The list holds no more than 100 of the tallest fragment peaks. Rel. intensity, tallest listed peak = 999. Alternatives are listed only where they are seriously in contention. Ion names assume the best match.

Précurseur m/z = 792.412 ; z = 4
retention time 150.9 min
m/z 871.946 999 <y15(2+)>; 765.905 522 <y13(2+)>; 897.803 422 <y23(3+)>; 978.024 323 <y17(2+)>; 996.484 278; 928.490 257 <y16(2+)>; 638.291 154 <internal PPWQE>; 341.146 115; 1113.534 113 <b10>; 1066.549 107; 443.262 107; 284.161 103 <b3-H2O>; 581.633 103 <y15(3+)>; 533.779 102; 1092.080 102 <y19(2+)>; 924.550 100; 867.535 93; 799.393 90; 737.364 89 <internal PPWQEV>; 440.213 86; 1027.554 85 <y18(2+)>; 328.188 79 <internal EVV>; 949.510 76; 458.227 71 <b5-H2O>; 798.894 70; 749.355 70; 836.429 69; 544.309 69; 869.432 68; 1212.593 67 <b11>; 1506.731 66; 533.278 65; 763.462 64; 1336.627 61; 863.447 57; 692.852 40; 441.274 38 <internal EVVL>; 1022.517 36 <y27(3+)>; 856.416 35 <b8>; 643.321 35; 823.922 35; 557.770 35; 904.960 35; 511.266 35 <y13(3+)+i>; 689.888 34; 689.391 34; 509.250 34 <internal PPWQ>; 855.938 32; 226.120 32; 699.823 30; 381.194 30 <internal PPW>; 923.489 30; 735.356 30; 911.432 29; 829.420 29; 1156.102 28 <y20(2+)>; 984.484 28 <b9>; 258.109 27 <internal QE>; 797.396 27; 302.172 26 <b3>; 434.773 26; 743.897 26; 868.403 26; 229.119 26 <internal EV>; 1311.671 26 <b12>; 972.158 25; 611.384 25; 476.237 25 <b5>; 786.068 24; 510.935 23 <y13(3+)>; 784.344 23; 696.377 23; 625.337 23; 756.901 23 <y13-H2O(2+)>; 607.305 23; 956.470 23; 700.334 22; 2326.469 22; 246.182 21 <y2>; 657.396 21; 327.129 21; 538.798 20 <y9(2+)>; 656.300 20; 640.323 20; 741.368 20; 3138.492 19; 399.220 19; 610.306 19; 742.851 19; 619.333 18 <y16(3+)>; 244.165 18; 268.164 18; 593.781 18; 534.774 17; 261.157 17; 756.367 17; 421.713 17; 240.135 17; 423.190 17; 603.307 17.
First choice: TSLSSPPWQEVVLPDPVEETRHHAEVVK - highly likely
Modifications: none; Calculated mass: 3165.6095 Da; Explained intensity: 57%; Bonds covered: 12 of 27; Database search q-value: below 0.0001; Protein: Large ribosomal subunit protein bL21m (Mrpl21, Q9D1N9); Position in protein: 58-85; Taxon: Mus musculus; Order not shown by the fragments: S2-L3, P6-W8, P14-D15, P16-E19, T20-V26, V27-K28

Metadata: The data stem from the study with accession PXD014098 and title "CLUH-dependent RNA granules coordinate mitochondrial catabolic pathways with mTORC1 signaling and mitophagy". Derived from Mus musculus. Sample conditions: material: primary hepatocytes; genotype: liver-specific Cluh knockout. Protease: trypsin. Tandem mass spectra were obtained on Q Exactive by means of HCD fragmentation.